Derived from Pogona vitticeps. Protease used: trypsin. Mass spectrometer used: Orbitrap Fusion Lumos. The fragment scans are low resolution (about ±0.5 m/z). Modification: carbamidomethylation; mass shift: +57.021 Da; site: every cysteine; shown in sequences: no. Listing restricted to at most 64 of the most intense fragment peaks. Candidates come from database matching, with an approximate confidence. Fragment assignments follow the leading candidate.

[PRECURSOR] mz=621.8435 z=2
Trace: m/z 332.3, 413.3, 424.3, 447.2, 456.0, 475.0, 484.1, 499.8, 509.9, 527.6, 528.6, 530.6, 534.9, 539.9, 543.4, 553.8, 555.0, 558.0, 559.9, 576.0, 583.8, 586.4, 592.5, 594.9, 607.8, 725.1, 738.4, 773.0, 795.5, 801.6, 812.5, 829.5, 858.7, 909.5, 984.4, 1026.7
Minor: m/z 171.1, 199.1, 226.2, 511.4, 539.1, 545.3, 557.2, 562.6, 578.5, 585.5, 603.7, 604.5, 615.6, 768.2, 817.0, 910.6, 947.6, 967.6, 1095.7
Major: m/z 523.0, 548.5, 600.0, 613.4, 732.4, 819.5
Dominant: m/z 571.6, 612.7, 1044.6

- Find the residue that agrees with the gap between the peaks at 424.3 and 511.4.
  The residue matching the gap of 87.1 is serine (S), residue mass 87.0.

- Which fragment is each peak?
  171.1 a(2); 199.1 b(2); 424.3 b(4); 511.4 b(5); 523.0 y(10)²⁺; 548.5 y(5); 562.6 y(11)-H2O²⁺; 571.6 y(11)²⁺; 612.7 parent-H2O²⁺; 732.4 y(7); 819.5 y(8); 947.6 y(9); 1026.7 y(10)-H2O; 1044.6 y(10)

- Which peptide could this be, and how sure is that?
  TPPKSPSSAKSR
Reliability: firm, 99%

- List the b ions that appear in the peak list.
  b2, b4 and b5.

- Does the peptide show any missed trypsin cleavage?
  2 missed: after K4 and K10.

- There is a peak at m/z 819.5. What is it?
  The ion observed at m/z 819.5 is y(8). It represents the last 8 residues (SPSSAKSR), charge 1+.